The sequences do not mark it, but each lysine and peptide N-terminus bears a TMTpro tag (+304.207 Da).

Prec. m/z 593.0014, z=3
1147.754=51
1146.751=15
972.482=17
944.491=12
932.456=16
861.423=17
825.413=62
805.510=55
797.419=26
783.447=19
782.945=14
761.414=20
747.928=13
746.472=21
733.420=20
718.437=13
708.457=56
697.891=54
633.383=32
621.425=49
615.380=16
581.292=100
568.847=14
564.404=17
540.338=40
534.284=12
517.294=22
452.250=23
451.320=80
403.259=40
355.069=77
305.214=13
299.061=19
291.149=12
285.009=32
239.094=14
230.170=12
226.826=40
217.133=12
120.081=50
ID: M[Oxidation]EPFFPSGLK
Reliability: secure
Modified residues: oxidation on M1 | Molecular formula: C71[13C]14H131N13[15N]4O21S | Precursor error: +2.6 ppm | Bond coverage: 8 of 9
Identified fragments: 120.081 is imm(F) | 305.214 is whole tag | 403.259 is y5^2 | 451.320 is y1 | 452.250 is b1 | 517.294 is b2-CH4SO | 564.404 is y2 | 581.292 is b2 | 621.425 is y3 | 708.457 is y4 | 761.414 is b4-CH4SO | 797.419 is a4 | 805.510 is y5 | 825.413 is b4 | 944.491 is a5 | 972.482 is b5

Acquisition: Proteolytic enzyme: trypsin. The experiment used Orbitrap Fusion Lumos as its mass spectrometer.